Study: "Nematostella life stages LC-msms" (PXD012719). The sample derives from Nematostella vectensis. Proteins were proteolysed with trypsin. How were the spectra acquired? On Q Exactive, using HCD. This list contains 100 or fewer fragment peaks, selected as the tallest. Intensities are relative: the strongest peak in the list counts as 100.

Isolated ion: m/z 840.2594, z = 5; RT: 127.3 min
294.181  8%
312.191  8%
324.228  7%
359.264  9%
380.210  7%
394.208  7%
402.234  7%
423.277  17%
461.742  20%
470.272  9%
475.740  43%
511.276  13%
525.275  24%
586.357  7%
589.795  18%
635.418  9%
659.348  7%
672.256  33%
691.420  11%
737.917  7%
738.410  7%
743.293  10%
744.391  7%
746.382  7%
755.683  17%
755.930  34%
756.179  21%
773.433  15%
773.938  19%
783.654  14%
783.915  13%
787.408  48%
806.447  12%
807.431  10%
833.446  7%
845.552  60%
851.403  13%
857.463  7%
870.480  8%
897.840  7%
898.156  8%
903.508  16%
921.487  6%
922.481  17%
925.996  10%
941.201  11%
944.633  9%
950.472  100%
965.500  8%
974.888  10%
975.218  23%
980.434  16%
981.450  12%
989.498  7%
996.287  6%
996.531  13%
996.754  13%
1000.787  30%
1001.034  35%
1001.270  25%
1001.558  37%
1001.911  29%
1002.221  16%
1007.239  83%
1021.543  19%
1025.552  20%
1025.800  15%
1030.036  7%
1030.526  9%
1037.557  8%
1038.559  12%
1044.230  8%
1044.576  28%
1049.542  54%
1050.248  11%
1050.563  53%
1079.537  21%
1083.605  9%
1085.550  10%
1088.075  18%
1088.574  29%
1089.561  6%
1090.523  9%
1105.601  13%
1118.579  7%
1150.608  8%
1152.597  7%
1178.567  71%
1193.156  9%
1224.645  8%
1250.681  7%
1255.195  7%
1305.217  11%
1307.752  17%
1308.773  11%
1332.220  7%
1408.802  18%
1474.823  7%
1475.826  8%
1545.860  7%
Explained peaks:
| m/z | ion |
|---|---|
| 950.47 | b8+ |
| 1007.24 | y27+++ |
| 1178.57 | b10+ |
| 845.55 | y7+ |
| 1049.54 | b9+ |
| 787.41 | b7+ |
| 475.74 | b8++ |
| 525.28 | b9++ |
| 975.22 | y26+++ isotope |
| 1021.54 | a9+ |
| 773.94 | y13++ isotope |
| 589.80 | b10++ |
| 1408.80 | y12+ |
| 922.48 | a8+ |
| 1307.75 | y11+ |
| 423.28 | y7++ |
| 903.51 | y24+++ |
| 773.43 | y13++ |
| 1105.60 | y19++ |
| 1305.22 | y23++ |
| 941.20 | y25+++ |
| 1050.25 | y28+++ |
| 974.89 | y26+++ |
| 635.42 | y5+ |
| 944.63 | y8+ |
| 470.27 | b4+ |
| 359.26 | y3+ |
| 1150.61 | b31+++ |
| 294.18 | int. PTI-H2O |
| 870.48 | y23+++ |
| 312.19 | int. PTI |
| 394.21 | b7++ |
| 1545.86 | y13+ |
| 586.36 | int. PILYV |
| 324.23 | int. PIL |
| 921.49 | b17-H2O++ |
Top hit: VVDRPGYYVEPTIVTGLKHDAEIVHTESFVPILYVLK (confidence 99%)
Modifications: none
Calculated monoisotopic mass: 4196.2562 Da
Share of listed intensity explained: 48%
Cleavages seen: 18 of 36